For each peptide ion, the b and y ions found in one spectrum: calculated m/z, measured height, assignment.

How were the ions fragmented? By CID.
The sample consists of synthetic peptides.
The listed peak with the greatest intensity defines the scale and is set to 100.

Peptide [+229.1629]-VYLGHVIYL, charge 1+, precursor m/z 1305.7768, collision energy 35
* 492.302 -> 8 = b2
* 605.386 -> 15 = b3
* 644.377 -> 1 = y5
* 662.407 -> 17 = b4
* 701.398 -> 1 = y6
* 799.466 -> 59 = b5
* 814.482 -> 2 = y7
* 898.535 -> 100 = b6
* 977.545 -> 7 = y8
* 1011.619 -> 95 = b7
* 1174.682 -> 68 = b8

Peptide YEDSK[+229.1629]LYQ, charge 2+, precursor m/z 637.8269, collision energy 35
* 293.113 -> 11 = b2
* 310.140 -> 27 = y2
* 390.744 -> 7 = y4^2
* 408.140 -> 9 = b3
* 423.224 -> 8 = y3
* 426.719 -> 6 = b5^2
* 434.260 -> 2 = y5^2
* 483.261 -> 11 = b6^2
* 491.774 -> 16 = y6^2
* 495.172 -> 4 = b4
* 556.295 -> 36 = y7^2
* 564.792 -> 100 = b7^2
* 780.482 -> 5 = y4
* 852.430 -> 27 = b5
* 867.514 -> 9 = y5
* 965.514 -> 59 = b6
* 982.541 -> 16 = y6
* 1111.583 -> 2 = y7
* 1128.578 -> 55 = b7

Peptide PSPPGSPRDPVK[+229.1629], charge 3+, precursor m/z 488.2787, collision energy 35
* 446.220 -> 18 = b9^2
* 470.793 -> 18 = y6^2
* 572.397 -> 9 = y3
* 591.346 -> 45 = y9^2
* 639.872 -> 100 = y10^2
* 683.388 -> 18 = y11^2

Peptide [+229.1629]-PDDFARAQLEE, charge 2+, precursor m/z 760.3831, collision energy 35
* 442.250 -> 33 = b2
* 501.764 -> 22 = b7^2
* 557.277 -> 100 = b3
* 565.793 -> 22 = b8^2
* 622.335 -> 22 = b9^2
* 686.857 -> 78 = b10^2
* 704.345 -> 22 = b4
* 816.421 -> 11 = y7
* 963.489 -> 89 = y8
* 1078.516 -> 44 = y9

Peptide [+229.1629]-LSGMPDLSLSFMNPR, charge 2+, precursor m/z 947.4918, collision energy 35
* 272.172 -> 2 = y2
* 343.254 -> 17 = b1
* 386.215 -> 3 = y3
* 430.286 -> 12 = b2
* 432.723 -> 1 = y7^2
* 476.239 -> 1 = y8^2
* 487.308 -> 36 = b3
* 517.255 -> 4 = y4
* 532.781 -> 1 = y9^2
* 590.295 -> 28 = y10^2
* 618.348 -> 51 = b4
* 638.821 -> 2 = y11^2
* 664.324 -> 5 = y5
* 704.342 -> 2 = y12^2
* 715.401 -> 4 = b5
* 732.852 -> 5 = y13^2
* 751.356 -> 13 = y6
* 776.368 -> 4 = y14^2
* 830.428 -> 89 = b6
* 864.440 -> 11 = y7
* 951.472 -> 4 = y8
* 1030.544 -> 10 = b8
* 1064.556 -> 96 = y9
* 1143.628 -> 9 = b9
* 1179.583 -> 5 = y10
* 1230.660 -> 5 = b10
* 1276.635 -> 100 = y11
* 1377.729 -> 4 = b11
* 1407.676 -> 9 = y12
* 1464.697 -> 17 = y13
* 1508.769 -> 8 = b12
* 1551.729 -> 49 = y14
* 1622.812 -> 18 = b13
* 1719.865 -> 5 = b14

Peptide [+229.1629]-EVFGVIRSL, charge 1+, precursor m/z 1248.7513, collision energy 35
* 359.213 -> 4 = b1
* 375.235 -> 1 = y3
* 458.281 -> 10 = b2
* 488.319 -> 2 = y4
* 587.388 -> 3 = y5
* 605.350 -> 16 = b3
* 644.409 -> 7 = y6
* 662.371 -> 34 = b4
* 761.440 -> 56 = b5
* 791.477 -> 6 = y7
* 874.524 -> 37 = b6
* 890.546 -> 100 = y8
* 1030.625 -> 40 = b7
* 1117.657 -> 18 = b8

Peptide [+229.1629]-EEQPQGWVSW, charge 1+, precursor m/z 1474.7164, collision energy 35
* 488.255 -> 9 = b2
* 616.314 -> 38 = b3
* 713.367 -> 3 = b4
* 841.425 -> 21 = b5
* 859.410 -> 20 = y7
* 898.447 -> 25 = b6
* 987.468 -> 2 = y8
* 1084.526 -> 82 = b7
* 1183.594 -> 100 = b8
* 1270.627 -> 55 = b9

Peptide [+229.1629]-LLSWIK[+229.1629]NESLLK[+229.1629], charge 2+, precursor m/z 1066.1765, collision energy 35
* 343.254 -> 21 = b1
* 376.276 -> 49 = y1
* 456.338 -> 45 = b2
* 489.360 -> 43 = y2
* 543.370 -> 37 = b3
* 600.399 -> 5 = b6^2
* 602.444 -> 19 = y3
* 645.413 -> 16 = y7^2
* 657.421 -> 8 = b7^2
* 689.476 -> 66 = y4
* 701.955 -> 33 = y8^2
* 721.942 -> 11 = b8^2
* 729.450 -> 44 = b4
* 765.458 -> 19 = b9^2
* 794.995 -> 37 = y9^2
* 818.518 -> 23 = y5
* 822.000 -> 45 = b10^2
* 838.511 -> 45 = y10^2
* 842.534 -> 47 = b5
* 878.542 -> 59 = b11^2
* 895.053 -> 73 = y11^2
* 932.561 -> 64 = y6
* 1199.792 -> 48 = b6
* 1289.819 -> 100 = y7
* 1313.835 -> 32 = b7
* 1402.903 -> 51 = y8
* 1442.877 -> 77 = b8
* 1529.909 -> 24 = b9
* 1588.983 -> 40 = y9
* 1642.993 -> 42 = b10
* 1676.015 -> 63 = y10
* 1756.077 -> 89 = b11
* 1789.099 -> 32 = y11

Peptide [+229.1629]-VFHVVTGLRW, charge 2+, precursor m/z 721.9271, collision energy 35
* 316.679 -> 3 = y5^2
* 329.239 -> 23 = b1
* 361.198 -> 3 = y2
* 406.255 -> 5 = b5^2
* 415.748 -> 8 = y7^2
* 456.779 -> 3 = b6^2
* 474.282 -> 3 = y3
* 476.307 -> 26 = b2
* 484.277 -> 5 = y8^2
* 485.290 -> 14 = b7^2
* 531.304 -> 9 = y4
* 541.832 -> 3 = b8^2
* 557.811 -> 8 = y9^2
* 613.366 -> 30 = b3
* 619.882 -> 76 = b9^2
* 632.352 -> 20 = y5
* 712.434 -> 100 = b4
* 731.420 -> 18 = y6
* 811.503 -> 17 = b5
* 830.488 -> 21 = y7
* 912.550 -> 6 = b6
* 967.547 -> 24 = y8
* 969.572 -> 5 = b7
* 1082.656 -> 6 = b8
* 1114.616 -> 39 = y9
* 1238.757 -> 2 = b9

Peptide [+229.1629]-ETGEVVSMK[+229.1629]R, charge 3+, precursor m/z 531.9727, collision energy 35
* 175.119 -> 10 = y1
* 266.692 -> 3 = y2^2
* 332.212 -> 4 = y3^2
* 359.213 -> 13 = b1
* 375.728 -> 4 = y4^2
* 425.263 -> 6 = y5^2
* 460.260 -> 7 = b2
* 474.797 -> 100 = y6^2
* 517.282 -> 37 = b3
* 539.318 -> 1 = y7^2
* 567.829 -> 10 = y8^2
* 618.353 -> 58 = y9^2
* 646.325 -> 84 = b4
* 663.417 -> 3 = y3
* 710.400 -> 75 = b9^2
* 745.393 -> 43 = b5
* 750.449 -> 7 = y4
* 844.461 -> 10 = b6
* 849.518 -> 4 = y5
* 931.493 -> 4 = b7
* 948.586 -> 1 = y6
* 1062.534 -> 1 = b8

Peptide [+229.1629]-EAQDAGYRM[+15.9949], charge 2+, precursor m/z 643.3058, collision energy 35
* 359.213 -> 6 = b1
* 430.250 -> 4 = b2
* 542.239 -> 3 = y4
* 558.308 -> 4 = b3
* 560.783 -> 22 = b8^2
* 613.276 -> 75 = y5
* 673.335 -> 100 = b4
* 728.303 -> 2 = y6
* 744.373 -> 5 = b5
* 801.394 -> 5 = b6
* 856.362 -> 1 = y7
* 927.399 -> 5 = y8
* 964.457 -> 6 = b7

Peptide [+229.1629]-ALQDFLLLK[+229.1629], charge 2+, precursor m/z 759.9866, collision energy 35
* 301.207 -> 6 = b1
* 376.276 -> 16 = y1
* 414.291 -> 8 = b2
* 431.802 -> 2 = y5^2
* 489.360 -> 12 = y2
* 542.350 -> 14 = b3
* 602.444 -> 11 = y3
* 609.887 -> 2 = y8^2
* 657.377 -> 100 = b4
* 715.528 -> 10 = y4
* 804.445 -> 7 = b5
* 862.596 -> 89 = y5
* 917.529 -> 5 = b6
* 977.623 -> 17 = y6
* 1030.613 -> 8 = b7
* 1105.682 -> 5 = y7
* 1143.698 -> 9 = b8
* 1218.766 -> 5 = y8

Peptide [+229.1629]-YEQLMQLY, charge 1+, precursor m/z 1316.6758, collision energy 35
* 393.234 -> 2 = b1
* 522.276 -> 10 = b2
* 650.335 -> 23 = b3
* 763.419 -> 34 = b4
* 894.459 -> 41 = b5
* 1022.518 -> 100 = b6
* 1135.602 -> 97 = b7